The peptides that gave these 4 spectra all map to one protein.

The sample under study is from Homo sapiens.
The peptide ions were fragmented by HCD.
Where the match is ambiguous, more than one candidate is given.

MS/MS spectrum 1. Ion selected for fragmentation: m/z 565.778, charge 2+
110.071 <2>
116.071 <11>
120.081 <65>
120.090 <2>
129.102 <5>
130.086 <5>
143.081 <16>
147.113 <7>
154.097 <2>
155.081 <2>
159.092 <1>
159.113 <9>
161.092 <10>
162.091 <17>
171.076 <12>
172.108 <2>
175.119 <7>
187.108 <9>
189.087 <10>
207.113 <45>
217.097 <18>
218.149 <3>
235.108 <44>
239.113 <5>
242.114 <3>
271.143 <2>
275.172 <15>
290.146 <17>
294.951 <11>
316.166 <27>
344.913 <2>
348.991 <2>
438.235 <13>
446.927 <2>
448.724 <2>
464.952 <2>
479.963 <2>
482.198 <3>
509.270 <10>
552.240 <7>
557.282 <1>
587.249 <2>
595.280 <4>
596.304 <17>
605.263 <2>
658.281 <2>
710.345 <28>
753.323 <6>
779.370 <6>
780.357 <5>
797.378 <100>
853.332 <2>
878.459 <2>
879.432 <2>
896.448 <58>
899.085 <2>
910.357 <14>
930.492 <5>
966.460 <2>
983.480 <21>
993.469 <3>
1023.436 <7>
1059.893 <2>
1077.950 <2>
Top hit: FSVSNSAYGAK
Confidence: 99%
Marked peaks:
y8 797.378
immonium F 120.081
y9 896.448
a2 207.113
b2 235.108
y7 710.345
b3-H2O 316.166
y10 983.480
b2-H2O 217.097
y6-NH3++ 290.146
y6 596.304
y3 275.172
y4 438.235
y5 509.270
int SV 187.108
int SV-CO 159.113
y1 147.113
y8-H2O 779.370
y1-NH3 130.086
y1-H2O 129.102
y8-NH3 780.357
y2 218.149
y10-NH3 966.460
b6-NH3 605.263
y9++ 448.724

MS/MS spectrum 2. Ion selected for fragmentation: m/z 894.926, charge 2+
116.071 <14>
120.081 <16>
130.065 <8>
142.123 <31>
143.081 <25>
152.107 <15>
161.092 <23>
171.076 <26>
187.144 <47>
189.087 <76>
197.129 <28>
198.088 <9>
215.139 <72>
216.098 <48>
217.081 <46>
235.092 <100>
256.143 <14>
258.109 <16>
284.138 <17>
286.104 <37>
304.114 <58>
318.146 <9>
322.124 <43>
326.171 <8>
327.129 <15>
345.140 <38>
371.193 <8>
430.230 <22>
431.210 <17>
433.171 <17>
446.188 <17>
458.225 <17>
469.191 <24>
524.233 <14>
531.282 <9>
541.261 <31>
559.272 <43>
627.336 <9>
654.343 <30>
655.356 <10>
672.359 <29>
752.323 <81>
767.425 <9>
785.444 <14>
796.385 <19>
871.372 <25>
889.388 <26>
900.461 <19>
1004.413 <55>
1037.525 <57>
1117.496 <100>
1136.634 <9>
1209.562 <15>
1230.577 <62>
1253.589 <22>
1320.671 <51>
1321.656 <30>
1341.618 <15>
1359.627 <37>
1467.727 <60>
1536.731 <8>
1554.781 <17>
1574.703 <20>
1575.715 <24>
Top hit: LTSQEILDHPWFSTD
Confidence: 99%
Marked peaks:
y2 235.092
y9 1117.496
y6 752.323
int TS 189.087
b2 215.139
y10 1230.577
b12 1467.727
y3-H2O 304.114
b9 1037.525
y8 1004.413
b11 1320.671
int SQ 216.098
a2 187.144
y2-H2O 217.081
b5 559.272
y3 322.124
int SQE 345.140
y11 1359.627
b5-H2O 541.261
b6-H2O 654.343
b6 672.359
b2-H2O 197.129
int TS-H2O 171.076
y7 889.388
y7-H2O 871.372
y13 13C 1575.715
y4 469.191
int TS-CO 161.092
b4 430.230
y13 1574.703
b8 900.461
int PW 284.138
int PWF 431.210
b13 1554.781
int TSQE 446.188
int SQEI 458.225
immonium F 120.081
int QE 258.109
int SQE-H2O 327.129
y11-H2O 1341.618
b7 785.444
int PW-CO 256.143
int SQ-H2O 198.088
b7-H2O 767.425
b13-H2O 1536.731
int QEI 371.193

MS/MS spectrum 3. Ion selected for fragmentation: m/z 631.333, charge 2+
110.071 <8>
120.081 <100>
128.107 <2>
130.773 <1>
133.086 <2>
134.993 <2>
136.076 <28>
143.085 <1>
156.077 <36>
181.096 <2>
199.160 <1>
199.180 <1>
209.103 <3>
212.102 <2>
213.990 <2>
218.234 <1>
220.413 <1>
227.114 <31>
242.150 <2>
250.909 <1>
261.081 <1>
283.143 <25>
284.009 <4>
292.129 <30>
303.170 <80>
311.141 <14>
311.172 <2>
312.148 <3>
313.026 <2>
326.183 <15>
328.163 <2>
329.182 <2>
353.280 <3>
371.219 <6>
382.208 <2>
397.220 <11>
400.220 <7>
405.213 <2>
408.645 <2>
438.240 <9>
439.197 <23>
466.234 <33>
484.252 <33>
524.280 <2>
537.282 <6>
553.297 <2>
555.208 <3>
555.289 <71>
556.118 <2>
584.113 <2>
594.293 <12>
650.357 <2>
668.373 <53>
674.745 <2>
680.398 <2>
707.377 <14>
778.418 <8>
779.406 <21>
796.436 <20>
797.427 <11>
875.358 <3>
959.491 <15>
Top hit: (+42.01)-LFYQIASAVAH
Confidence: 99%
Marked peaks:
immonium F 120.081
b2 303.170
y6 555.289
y7 668.373
y1 156.077
b3 466.234
y5 484.252
y2 227.114
int YQ 292.129
immonium Y 136.076
int FY-CO 283.143
int FYQ 439.197
y8-NH3 779.406
y8 796.436
y3 326.183
y9 959.491
b5 707.377
int FY 311.141
b4 594.293
y4 397.220
a3 438.240
immonium H 110.071
b6 778.418
int QIAS 400.220
y6-H2O 537.282
y2-H2O 209.103
int ASAV 329.182
a1 128.107
y7-H2O 650.357
int YQI 405.213
int QI 242.150

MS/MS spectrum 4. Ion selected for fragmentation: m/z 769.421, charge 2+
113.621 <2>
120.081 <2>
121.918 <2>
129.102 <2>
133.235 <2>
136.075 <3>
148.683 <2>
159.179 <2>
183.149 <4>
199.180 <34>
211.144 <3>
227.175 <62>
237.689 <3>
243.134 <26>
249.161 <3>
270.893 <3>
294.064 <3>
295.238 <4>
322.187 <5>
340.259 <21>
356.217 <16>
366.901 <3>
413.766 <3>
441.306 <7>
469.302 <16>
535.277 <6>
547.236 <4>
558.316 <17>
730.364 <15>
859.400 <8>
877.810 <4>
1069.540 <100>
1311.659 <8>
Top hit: LLLEPLEGDHVFR
Confidence: 99%
Marked peaks:
y9 1069.540
b2 227.175
a2 199.180
int LE 243.134
b3 340.259
y4 558.316
b4 469.302
int LLE 356.217
y6 730.364
y11 1311.659
y7 859.400
a4 441.306
y9++ 535.277
y2 322.187
int PL-CO 183.149
int PL 211.144
immonium F 120.081

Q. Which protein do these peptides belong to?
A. Tribbles homolog 2 (TRIB2, Q92519).

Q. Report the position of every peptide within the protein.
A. LLLEPLEGDHVFR (65-77), LFYQIASAVAH (155-165), LTSQEILDHPWFSTD (297-311), FSVSNSAYGAK (312-322).

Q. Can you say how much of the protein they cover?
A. That is 50 of 343 residues, so 15%.